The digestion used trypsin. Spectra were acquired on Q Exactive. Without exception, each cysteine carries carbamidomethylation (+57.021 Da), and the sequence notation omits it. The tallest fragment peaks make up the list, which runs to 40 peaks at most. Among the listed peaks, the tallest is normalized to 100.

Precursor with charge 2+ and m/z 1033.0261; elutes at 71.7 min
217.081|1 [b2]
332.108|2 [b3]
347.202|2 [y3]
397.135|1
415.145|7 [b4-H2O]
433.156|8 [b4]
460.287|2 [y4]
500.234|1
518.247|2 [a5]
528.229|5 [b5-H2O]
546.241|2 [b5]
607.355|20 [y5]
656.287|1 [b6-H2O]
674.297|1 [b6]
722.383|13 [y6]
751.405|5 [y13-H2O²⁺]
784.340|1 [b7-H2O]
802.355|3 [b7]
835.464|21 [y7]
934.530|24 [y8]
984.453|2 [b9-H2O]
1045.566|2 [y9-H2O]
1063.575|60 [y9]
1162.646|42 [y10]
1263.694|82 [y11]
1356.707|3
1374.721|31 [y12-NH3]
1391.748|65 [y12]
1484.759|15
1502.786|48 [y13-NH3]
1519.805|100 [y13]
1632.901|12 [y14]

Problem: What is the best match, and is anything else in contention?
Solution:
#1 TDDTIQQTVEVIDFLTAR 99%

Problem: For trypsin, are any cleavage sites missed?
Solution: No site was missed.

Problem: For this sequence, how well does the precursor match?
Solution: theoretical_mz=1033.0260; error=+0.1 ppm.